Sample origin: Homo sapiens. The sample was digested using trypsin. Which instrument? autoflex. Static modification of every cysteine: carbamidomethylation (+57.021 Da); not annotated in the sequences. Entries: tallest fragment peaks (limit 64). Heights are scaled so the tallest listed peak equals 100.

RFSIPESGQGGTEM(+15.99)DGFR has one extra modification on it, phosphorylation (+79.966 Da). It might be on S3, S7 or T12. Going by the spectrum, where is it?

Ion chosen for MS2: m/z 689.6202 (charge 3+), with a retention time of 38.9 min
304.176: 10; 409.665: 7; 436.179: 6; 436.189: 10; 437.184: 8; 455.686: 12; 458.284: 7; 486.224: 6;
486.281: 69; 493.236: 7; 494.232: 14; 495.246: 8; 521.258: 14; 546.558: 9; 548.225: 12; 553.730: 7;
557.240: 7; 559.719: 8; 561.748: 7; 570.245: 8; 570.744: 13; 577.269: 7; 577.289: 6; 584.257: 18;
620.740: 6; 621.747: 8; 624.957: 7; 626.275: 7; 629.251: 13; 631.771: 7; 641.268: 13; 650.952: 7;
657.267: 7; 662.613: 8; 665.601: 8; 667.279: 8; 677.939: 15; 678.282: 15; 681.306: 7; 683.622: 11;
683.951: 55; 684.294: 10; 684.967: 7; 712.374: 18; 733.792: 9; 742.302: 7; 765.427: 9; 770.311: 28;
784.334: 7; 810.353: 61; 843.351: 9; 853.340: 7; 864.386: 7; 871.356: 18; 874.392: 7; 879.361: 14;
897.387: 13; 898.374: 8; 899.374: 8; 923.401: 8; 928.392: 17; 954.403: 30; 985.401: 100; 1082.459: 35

Result: site S3, RFS(+79.97)IPESGQGGTEM(+15.99)DGFR. Fits S3, not S7: b4 at 584.257, y12 2+ at 629.251 and b6 at 810.353. b6 at 810.353, y9 at 985.401 and b9 at 1082.459 will fit S3 but will not fit T12.

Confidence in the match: confident, 99%
Identified fragments: 304.18 = b2, 436.19 = y7 2+, 455.69 = y8-H2O 2+, 486.28 = b4-H3PO4, 494.23 = y4, 521.26 = b10-H3PO4 2+, 548.23 = y10-H2O 2+, 557.24 = y10 2+, 570.25 = b10 2+, 577.27 = y5-CH4SO, 584.26 = b4, 620.74 = y12-NH3 2+, 629.25 = y12 2+, 641.27 = y5, 681.31 = b5, 683.62 = prec-H2O 3+, 683.95 = prec-NH3 3+, 712.37 = b6-H3PO4, 733.79 = y14-NH3 2+, 742.30 = y14 2+, 770.31 = y6, 810.35 = b6, 853.34 = y7-H2O, 864.39 = y8-CH4SO, 871.36 = y7, 879.36 = b7-H2O, 897.39 = b7, 928.39 = y8, 954.40 = b8, 985.40 = y9, 1082.46 = b9